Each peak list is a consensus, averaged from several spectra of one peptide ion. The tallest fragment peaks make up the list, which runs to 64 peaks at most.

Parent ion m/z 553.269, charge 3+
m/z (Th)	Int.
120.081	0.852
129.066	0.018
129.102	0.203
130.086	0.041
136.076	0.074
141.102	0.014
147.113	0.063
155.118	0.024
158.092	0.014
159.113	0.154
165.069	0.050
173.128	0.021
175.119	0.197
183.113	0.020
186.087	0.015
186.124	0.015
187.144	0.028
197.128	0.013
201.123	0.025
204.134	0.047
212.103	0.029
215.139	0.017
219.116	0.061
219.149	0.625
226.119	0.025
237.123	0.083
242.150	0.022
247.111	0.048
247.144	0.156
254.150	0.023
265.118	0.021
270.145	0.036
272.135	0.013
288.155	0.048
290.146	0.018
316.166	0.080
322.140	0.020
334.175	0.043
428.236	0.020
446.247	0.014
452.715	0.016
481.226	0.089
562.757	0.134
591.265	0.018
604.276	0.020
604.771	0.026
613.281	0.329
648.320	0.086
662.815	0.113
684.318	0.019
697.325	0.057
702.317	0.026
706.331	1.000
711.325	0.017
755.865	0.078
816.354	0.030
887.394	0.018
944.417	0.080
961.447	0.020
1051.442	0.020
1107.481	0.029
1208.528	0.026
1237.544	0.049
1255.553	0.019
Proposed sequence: FVSVTYGANSGERDR
Estimated confidence: 0.99
Competing matches: none found
Chemical formula: C70H108N22O25
Explained intensity: 81%
Backbone bonds with an ion: 10 of 14
Marked peaks: 175.119 is y1 | 290.146 is y2 | 446.247 is y3 | 452.715 is y8++ | 961.447 is y9 | 481.226 is y9++ | 562.757 is y10++ | 613.281 is y11++ | 662.815 is y12++ | 706.331 is y13++ | 755.865 is y14++ | 247.144 is b2 | 334.175 is b3 | 158.092 is y1-NH3 | 272.135 is y2-H2O | 428.236 is y3-H2O | 702.317 is y6-NH3 | 816.354 is y7-NH3 | 887.394 is y8-NH3 | 944.417 is y9-NH3 | 1107.481 is y10-NH3 | 1208.528 is y11-NH3 | 604.276 is y11-H2O++ | 604.771 is y11-NH3++ | 697.325 is y13-H2O++ | 316.166 is b3-H2O | 219.149 is a2 | 129.066 is internal-GA | 173.128 is internal-VT-CO | 183.113 is internal-VT-H2O | 186.087 is internal-AN | 201.123 is internal-VT | 237.123 is internal-TY-CO | 247.111 is internal-TY-H2O | 265.118 is internal-TY | 270.145 is internal-SVT-H2O | 288.155 is internal-SVT | 322.140 is internal-TYG | 120.081 is imm F | 136.076 is imm Y

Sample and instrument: In terms of species, the sample is from Escherichia coli. Peptide fragmentation: HCD.